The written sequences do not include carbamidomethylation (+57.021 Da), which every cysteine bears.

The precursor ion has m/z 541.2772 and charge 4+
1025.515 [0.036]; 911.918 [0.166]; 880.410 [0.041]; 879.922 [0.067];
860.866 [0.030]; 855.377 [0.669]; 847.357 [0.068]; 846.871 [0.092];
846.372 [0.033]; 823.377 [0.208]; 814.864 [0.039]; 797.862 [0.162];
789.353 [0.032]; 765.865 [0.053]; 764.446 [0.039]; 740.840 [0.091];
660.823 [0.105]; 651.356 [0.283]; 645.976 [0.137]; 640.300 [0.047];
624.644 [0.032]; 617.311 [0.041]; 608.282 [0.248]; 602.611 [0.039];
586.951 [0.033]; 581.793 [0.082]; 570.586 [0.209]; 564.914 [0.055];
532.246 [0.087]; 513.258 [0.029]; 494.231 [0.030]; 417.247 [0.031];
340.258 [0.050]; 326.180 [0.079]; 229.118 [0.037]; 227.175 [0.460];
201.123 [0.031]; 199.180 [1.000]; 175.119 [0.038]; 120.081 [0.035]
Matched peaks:
175.12,y1 +R
417.25,y3 +LE
651.36,y5 +PH
326.18,y5^2+
764.45,y6 +L
1025.52,y8 +NM(ox)
513.26,y8^2+
581.79,y9^2+ +H
617.31,y10^2+ +A
660.82,y11^2+ +S
740.84,y12^2+ +C
494.23,y12^3+
797.86,y13^2+ +N
532.25,y13^3+
855.38,y14^2+ +D
570.59,y14^3+
911.92,y15^2+ +I
608.28,y15^3+
645.98,y16^3+ +L
227.18,b2 +LL
340.26,b3 +L
765.87,y13-64^2+
789.35,y13-17^2+
823.38,y14-64^2+
846.37,y14-18^2+
846.87,y14-17^2+
879.92,y15-64^2+
199.18,a2
201.12,internal ID-28
229.12,internal ID
880.41,y15-64^2+ iso1
Interpretation: LLLIDNCSAHNM(ox)LPHLER
Conf.: 99%
Molecular formula: C92H152N28O28S2
Monoisotopic mass: 2161.0772 Da
Precursor error: +1.1 ppm
Peptide ends: one end was not made by the enzyme
Residues the ladder does not order: N11-M12, P14-H15, L16-E17

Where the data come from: Experimental condition: run type: standard; material: synthetic tryptic peptide pool. MS2 spectra: HCD, acquired on Orbitrap Fusion ETD. These are synthetic peptides, not a digest.